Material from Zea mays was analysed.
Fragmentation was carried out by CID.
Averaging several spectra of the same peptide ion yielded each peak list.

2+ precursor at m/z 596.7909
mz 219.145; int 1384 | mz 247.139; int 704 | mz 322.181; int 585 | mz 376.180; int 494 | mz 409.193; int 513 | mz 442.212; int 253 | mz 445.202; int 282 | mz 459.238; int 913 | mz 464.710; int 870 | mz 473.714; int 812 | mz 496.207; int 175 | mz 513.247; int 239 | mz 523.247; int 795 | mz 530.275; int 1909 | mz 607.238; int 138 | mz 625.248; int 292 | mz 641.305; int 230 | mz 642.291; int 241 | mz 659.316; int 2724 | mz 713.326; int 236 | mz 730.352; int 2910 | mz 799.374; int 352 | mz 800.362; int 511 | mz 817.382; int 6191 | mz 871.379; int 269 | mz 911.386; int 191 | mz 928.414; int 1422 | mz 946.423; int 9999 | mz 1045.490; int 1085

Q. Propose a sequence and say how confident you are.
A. FVESAEAHFR
Confidence: 99%
Alternative assignments: none found

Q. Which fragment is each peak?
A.
y8+: 946.423
y7+: 817.382
y6+: 730.352
y5+: 659.316
y4+: 530.275
y8-H2O+: 928.414
a2+: 219.145
y9+: 1045.490
y3+: 459.238
y8-H2O++: 464.710
y8++: 473.714
y9++: 523.247
b2+: 247.139
y2+: 322.181
y7++: 409.193
y7-NH3+: 800.362
b3+: 376.180
y7-H2O+: 799.374
b4-H2O+: 445.202
b8+: 871.379
y3-NH3+: 442.212
y5-NH3+: 642.291
y4-NH3+: 513.247
y6-NH3+: 713.326
y5-H2O+: 641.305

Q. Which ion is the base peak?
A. The peak at m/z 946.423 comes from y8+, that is, the last 8 residues (ESAEAHFR), charge 1+.